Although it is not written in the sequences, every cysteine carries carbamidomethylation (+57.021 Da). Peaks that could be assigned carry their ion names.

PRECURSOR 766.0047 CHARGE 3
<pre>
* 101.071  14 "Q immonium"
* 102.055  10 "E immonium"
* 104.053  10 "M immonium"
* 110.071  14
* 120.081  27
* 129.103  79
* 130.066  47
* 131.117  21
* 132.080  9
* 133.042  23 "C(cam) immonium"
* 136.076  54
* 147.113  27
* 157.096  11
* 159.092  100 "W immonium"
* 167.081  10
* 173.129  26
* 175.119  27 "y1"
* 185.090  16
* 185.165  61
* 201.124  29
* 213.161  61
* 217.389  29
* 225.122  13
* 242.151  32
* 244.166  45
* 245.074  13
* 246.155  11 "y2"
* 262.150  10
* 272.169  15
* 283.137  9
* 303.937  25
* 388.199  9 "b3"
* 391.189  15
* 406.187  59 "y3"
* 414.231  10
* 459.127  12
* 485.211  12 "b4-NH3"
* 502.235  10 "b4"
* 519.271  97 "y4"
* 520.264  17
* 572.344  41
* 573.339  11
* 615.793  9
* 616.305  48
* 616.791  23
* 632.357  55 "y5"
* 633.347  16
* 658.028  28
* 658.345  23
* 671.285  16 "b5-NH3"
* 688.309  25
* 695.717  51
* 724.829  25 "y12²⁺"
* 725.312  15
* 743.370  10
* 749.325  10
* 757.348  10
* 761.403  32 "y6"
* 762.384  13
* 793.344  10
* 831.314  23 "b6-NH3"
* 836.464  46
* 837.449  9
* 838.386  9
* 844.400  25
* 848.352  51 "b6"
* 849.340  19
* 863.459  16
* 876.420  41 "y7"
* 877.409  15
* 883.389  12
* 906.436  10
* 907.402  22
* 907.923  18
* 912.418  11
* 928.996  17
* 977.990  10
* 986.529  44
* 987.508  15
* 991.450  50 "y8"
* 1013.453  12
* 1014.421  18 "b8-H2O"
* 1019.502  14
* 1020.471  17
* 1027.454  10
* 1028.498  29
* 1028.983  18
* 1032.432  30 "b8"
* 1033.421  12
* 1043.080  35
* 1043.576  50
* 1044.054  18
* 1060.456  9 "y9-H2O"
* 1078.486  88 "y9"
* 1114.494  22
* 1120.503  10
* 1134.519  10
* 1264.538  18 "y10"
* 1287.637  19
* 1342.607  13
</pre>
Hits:
1) KMQNWCPSWSDDEIICAR [almost certain, 99%]
Modified residues: only the fixed ones
Molecular formula: C97H146N28O31S3
Calculated monoisotopic mass: 2294.9871 Da
Precursor mass error: +2.3 ppm
Intensity explained: 33%
Cleavages seen: 13 of 17
Protein: Eukaryotic translation initiation factor 2A (Eif2a, Q8BJW6)
Protein positions: 127-144
Neutral mass: 2294.992 Da
Order taken from the database: K1-Q3, W5-C6, P7-S8

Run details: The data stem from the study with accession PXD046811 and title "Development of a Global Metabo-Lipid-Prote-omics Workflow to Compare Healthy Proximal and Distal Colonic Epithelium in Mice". The analysed material came from Mus musculus. Conditions of this sample: genotype: wild type; health: healthy. Proteolysis: trypsin. How were the spectra acquired? On Q Exactive HF-X, using HCD.